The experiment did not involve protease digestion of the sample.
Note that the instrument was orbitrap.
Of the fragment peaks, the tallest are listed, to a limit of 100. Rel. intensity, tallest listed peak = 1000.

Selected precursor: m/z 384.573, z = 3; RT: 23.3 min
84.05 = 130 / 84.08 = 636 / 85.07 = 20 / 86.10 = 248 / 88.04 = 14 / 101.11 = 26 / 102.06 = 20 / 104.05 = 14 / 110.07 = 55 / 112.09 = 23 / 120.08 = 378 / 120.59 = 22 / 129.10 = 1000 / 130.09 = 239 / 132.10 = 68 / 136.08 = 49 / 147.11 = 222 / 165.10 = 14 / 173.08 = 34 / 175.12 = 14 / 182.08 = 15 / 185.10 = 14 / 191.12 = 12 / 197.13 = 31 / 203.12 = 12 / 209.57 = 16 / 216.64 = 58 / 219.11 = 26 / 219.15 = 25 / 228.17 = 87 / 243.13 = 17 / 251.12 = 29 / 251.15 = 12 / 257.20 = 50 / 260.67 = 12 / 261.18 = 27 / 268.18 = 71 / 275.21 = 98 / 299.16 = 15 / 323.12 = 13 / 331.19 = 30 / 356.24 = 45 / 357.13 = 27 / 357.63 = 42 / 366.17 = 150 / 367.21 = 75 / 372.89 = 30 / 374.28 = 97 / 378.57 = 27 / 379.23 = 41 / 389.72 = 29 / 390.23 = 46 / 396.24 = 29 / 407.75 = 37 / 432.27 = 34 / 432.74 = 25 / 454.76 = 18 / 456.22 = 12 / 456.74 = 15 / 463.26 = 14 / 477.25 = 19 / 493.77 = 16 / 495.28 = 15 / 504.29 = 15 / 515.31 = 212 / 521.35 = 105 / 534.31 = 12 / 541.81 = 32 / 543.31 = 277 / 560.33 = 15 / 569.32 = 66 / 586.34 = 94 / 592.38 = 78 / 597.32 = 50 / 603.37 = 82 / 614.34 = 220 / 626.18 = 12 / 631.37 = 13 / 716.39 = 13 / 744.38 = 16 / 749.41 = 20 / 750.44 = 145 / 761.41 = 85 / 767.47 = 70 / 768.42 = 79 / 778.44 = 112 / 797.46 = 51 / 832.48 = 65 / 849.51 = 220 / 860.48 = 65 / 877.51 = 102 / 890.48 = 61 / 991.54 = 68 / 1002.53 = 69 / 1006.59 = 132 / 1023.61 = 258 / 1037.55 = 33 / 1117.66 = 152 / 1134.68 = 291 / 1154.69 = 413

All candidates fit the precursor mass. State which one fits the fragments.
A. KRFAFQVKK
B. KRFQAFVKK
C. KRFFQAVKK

The answer is B. Matching the b and y ions to the spectrum gives 9 for A, 14 for B and 9 for C.

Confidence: near certain, 99%
Peak annotations:
* 84.05 = imm(Q-17)
* 84.08 = imm(K-17)
* 101.11 = a1
* 112.09 = imm(R-17)
* 120.08 = imm(F)
* 129.10 = y1-18
* 130.09 = y1-17
* 147.11 = y1
* 216.64 = b3^2+
* 257.20 = y2-18
* 261.18 = y4^2+
* 268.18 = b2-17
* 275.21 = y2
* 374.28 = y3
* 378.57 = precursor-18^3+
* 389.72 = b6^2+
* 432.27 = b3
* 521.35 = y4
* 543.31 = b4-17
* 560.33 = b4
* 592.38 = y5
* 603.37 = a5
* 614.34 = b5-17
* 631.37 = b5
* 761.41 = b6-17
* 778.44 = b6
* 849.51 = a7
* 860.48 = b7-17
* 877.51 = b7
* 1006.59 = y8-17
* 1023.61 = y8